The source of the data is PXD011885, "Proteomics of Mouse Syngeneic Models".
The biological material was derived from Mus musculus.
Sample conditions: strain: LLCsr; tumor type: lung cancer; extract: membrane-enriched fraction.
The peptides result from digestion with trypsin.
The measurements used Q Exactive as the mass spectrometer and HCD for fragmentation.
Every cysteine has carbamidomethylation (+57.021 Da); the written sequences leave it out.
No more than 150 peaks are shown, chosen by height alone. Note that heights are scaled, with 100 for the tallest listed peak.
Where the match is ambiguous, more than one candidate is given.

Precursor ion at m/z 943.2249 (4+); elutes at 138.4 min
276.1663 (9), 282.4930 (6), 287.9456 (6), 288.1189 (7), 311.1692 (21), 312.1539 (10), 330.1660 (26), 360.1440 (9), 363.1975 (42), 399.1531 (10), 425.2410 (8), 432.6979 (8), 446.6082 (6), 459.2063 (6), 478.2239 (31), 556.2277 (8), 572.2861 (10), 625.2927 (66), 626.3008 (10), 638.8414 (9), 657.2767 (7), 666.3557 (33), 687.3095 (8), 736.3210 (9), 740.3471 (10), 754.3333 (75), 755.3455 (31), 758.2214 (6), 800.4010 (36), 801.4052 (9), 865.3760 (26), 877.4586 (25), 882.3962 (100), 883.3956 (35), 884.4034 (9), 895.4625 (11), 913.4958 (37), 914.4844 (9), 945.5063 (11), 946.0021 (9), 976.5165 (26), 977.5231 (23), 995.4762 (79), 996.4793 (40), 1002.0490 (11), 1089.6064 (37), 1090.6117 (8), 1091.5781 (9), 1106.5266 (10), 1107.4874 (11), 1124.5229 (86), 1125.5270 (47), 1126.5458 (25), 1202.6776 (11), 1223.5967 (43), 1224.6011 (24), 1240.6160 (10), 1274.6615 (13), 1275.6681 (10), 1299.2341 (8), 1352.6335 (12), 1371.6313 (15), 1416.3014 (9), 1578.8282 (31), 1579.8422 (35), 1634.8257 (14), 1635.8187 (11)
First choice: LSELEDLLPSRPEVPNVIGETEEVELQEFDSTR
P(correct): 0.99
Also possible: none
Modified residues: none; Error: +3.3 ppm; From protein: DnaJ homolog subfamily A member 2 (Dnaja2, Q9QYJ0); Residues: 348-380; Organism: Mus musculus; Observed mass: 3768.870 Da; Stretches of unproven order: L1-E3, L4-E5, P9-V14, P15-N16, V17-E22, T32-R33
What each peak is: 276.1663 [y2]; 288.1189 [internal-GET]; 311.1692 [internal-VPN]; 312.1539 [b3-H2O]; 330.1660 [b3]; 363.1975 [y3]; 425.2410 [b4-H2O]; 432.6979 [y7-H2O 2+]; 459.2063 [internal-SELE]; 478.2239 [y4]; 572.2861 [b5]; 625.2927 [y5]; 626.3008 [y5 isotope]; 666.3557 [internal-PSRPEV]; 687.3095 [b6]; 736.3210 [y6-H2O]; 754.3333 [y6]; 800.4010 [b7]; 801.4052 [b7 isotope]; 865.3760 [y7-NH3]; 882.3962 [y7]; 883.3956 [y7 isotope]; 884.4034 [y7 2nd isotope]; 895.4625 [b16 2+]; 913.4958 [b8]; 995.4762 [y8]; 996.4793 [y8 isotope]; 1106.5266 [y9-H2O]; 1107.4874 [y9-NH3]; 1124.5229 [y9]; 1125.5270 [y9 isotope]; 1223.5967 [y10]; 1224.6011 [y10 isotope]; 1352.6335 [y11]; 1578.8282 [b14]; 1579.8422 [b14 isotope]